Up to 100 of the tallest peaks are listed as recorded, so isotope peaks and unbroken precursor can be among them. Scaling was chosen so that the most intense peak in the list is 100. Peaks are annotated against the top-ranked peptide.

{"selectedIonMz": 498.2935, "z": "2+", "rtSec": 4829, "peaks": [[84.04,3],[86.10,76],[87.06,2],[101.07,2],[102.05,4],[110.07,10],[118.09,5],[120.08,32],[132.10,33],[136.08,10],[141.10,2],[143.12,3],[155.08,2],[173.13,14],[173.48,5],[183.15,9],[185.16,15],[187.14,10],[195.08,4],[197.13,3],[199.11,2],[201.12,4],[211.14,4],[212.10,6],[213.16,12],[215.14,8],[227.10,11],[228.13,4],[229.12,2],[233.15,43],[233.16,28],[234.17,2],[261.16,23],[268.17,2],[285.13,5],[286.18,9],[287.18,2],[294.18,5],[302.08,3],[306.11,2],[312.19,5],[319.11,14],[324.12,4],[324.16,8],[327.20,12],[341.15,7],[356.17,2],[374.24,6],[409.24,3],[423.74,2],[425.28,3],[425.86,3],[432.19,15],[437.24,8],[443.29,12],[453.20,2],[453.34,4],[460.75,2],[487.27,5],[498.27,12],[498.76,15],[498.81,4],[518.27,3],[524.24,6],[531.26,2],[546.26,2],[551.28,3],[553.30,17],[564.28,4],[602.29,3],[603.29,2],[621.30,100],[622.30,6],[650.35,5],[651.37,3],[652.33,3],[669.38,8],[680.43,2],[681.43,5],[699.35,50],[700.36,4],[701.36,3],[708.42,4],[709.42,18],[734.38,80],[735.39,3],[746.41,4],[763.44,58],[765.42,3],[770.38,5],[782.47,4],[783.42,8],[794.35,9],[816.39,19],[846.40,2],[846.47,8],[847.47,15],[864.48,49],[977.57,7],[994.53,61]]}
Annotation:
y1	132.10
y2	233.15
y4	443.29
y6	669.38
y7	783.42
b2	213.16
b3	327.20
b5	553.30
b6	650.35
b7	763.44
b8	864.48
y2-H2O	215.14
y4-H2O	425.28
y6-H2O	651.37
y7-H2O	765.42
b7-NH3	746.41
b8-H2O	846.47
a2	185.16
int PIT-H2O	294.18
int PIT	312.19
int PEP	324.16
int NPE	341.15
int PEPI	437.24
imm(E-H2O)	84.04
imm(L/I)	86.10
imm(N)	87.06
imm(E)	102.05
Rank 1: VINPEPITL
P(correct): 0.99
Monoisotopic mass: 994.5699 Da; Precursor error: +2.6 ppm; Share of listed intensity explained: 36%; Bonds covered: 6 of 8; Protein match: Protein TASOR 2 (TASOR2, Q5VWN6); Protein positions: 1046-1054; Species: Homo sapiens; Precursor neutral mass: 994.572 Da

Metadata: The sample originates from Homo sapiens. Conditions of this sample: run type: fraction series; strain: SK-N-MC expressing HLA-A*02:01; material: cells; health: Ewing sarcoma; treatment: untreated; extract: HLA class I peptides (bb7.2 immunoprecipitation); fraction: 3. There was no protease digestion in this experiment. MS instrument: Orbitrap Fusion.